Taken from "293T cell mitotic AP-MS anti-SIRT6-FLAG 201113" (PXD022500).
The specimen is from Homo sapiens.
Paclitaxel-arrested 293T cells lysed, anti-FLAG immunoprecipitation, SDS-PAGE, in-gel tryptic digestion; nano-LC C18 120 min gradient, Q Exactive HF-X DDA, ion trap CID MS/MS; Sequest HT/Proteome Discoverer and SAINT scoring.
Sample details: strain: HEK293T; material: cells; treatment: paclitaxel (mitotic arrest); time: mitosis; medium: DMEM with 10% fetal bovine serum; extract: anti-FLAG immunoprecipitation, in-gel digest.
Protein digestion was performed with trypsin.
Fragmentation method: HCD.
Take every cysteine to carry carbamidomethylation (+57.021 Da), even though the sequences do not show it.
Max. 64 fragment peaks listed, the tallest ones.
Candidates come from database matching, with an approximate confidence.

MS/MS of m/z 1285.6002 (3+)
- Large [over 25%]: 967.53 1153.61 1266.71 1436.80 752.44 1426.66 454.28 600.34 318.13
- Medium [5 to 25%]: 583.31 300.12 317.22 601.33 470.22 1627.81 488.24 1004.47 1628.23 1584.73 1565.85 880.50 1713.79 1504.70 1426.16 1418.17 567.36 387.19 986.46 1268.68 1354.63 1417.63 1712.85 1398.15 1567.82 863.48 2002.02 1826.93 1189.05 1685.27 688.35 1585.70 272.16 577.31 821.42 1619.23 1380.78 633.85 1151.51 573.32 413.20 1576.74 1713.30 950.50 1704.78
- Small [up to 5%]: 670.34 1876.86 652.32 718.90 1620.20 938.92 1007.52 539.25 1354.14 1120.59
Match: TDTLGLSCGVGSGNCSNSSSSNFEGLLWSQGQLHGLK - highly likely
Mods: only the fixed ones | Formula: C160H252N48O59S2 | Calculated mass: 3853.7636 Da | Matched intensity: 70% | Bonds covered: 16 of 36 | Protein match: Ribosomal biogenesis protein LAS1L (LAS1L, Q9Y4W2) | Location: 692-728 | Taxon: Homo sapiens | Neutral mass: 3853.779 Da
Assignments: 317.22 is y3 +GLK, 454.28 is y4 +H, 567.36 is y5 +L, 752.44 is y7 +GQ, 880.50 is y8 +Q, 967.53 is y9 +S, 1153.61 is y10 +W, 577.31 is y10++, 1266.71 is y11 +L, 633.85 is y11++, 1436.80 is y13 +GL, 718.90 is y13++, 1565.85 is y14 +E, 1354.14 is y25++, 1426.16 is y27++ +GS, 318.13 is b3 +TDT, 488.24 is b5 +LG, 601.33 is b6 +L, 688.35 is b7 +S, 1004.47 is b10 +CGV, 863.48 is y8-NH3, 950.50 is y9-NH3, 1417.63 is y27-NH3++, 1619.23 is y31-NH3++, 300.12 is b3-H2O, 413.20 is b4-H2O, 470.22 is b5-H2O, 583.31 is b6-H2O, 670.34 is b7-H2O, 986.46 is b10-H2O, 573.32 is a6, 272.16 is internal TLG, 387.19 is internal DTLG, 1426.66 is y27++ iso1